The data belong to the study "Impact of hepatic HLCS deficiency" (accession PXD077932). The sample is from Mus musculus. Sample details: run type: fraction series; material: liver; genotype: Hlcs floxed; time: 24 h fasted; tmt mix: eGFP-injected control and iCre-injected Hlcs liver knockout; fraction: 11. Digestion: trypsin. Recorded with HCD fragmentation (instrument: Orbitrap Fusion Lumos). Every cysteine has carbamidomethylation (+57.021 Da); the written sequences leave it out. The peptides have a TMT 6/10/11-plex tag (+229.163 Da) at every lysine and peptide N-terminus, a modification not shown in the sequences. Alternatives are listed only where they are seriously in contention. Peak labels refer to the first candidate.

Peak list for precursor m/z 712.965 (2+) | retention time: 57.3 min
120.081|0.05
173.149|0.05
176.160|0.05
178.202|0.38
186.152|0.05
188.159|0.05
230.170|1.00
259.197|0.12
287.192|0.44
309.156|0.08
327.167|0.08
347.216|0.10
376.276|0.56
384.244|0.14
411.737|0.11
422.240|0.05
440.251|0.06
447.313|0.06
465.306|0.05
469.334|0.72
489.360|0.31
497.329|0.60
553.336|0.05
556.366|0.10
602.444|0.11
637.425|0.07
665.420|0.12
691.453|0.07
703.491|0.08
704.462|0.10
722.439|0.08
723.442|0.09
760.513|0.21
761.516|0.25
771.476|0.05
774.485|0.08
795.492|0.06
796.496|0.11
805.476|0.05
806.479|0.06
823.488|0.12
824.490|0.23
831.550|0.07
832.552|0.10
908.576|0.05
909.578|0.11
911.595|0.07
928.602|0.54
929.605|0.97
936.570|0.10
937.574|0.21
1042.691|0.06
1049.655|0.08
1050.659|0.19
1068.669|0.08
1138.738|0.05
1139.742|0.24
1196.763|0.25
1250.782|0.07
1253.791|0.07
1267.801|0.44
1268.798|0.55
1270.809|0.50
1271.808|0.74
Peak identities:
376.276 y1
489.360 y2
602.444 y3
703.491 y4
760.513 y5
831.550 y6
928.602 y7
1138.738 y9
287.192 b1
384.244 b2
497.329 b3
665.420 b5
722.439 b6
823.488 b7
936.570 b8
1049.655 b9
805.476 b7-H2O
259.197 a1
469.334 a3
637.425 a5
795.492 a7
908.576 a8
327.167 internal PAGT
440.251 internal PAGTI
553.336 internal PAGTIL
230.170 cleaved tag
Suggested sequence: GPLPAGTILK
Estimated confidence: 99%
Alternative assignments: none found
Modified residues: only the fixed ones | Molecular formula: C61[13C]8H119N13[15N]2O16 | Theoretical neutral mass: 1423.9168 Da | Explained intensity: 46% | Cleavages seen: 9 of 9 | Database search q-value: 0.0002 | Neutral mass: 1423.915 Da | Residues whose order the peaks leave open: none